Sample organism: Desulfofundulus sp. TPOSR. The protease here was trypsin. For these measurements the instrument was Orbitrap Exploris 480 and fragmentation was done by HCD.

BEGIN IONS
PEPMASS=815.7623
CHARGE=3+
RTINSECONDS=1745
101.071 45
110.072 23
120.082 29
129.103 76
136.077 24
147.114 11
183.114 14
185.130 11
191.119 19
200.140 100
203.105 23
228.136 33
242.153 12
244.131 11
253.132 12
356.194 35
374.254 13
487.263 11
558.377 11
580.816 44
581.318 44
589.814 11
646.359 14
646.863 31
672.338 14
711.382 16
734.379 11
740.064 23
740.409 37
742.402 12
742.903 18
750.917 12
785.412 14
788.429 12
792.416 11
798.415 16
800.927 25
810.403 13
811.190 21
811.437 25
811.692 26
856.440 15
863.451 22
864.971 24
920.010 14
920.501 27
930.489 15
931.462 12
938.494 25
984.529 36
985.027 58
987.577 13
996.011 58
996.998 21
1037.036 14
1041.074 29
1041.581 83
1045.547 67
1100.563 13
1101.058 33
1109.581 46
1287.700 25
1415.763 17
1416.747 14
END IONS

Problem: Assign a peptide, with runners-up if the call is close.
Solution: {"NLQVDFQNAQGDQSTLQAIARK": "secure"}

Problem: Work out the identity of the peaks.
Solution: immonium Q = 101.071; immonium F = 120.082; y1-H2O = 129.103; y1 = 147.114; a2 = 200.140; b2 = 228.136; b3 = 356.194; y3 = 374.254; y5 = 558.377; y15-NH3++ = 792.416; y15++ = 800.927; y16-NH3++ = 856.440; y16++ = 864.971; y17++ = 938.494; y18++ = 996.011; y19-NH3++ = 1037.036; y19++ = 1045.547; y20-H2O++ = 1100.563; y20-NH3++ = 1101.058; y20++ = 1109.581; y12 = 1287.700; y13 = 1415.763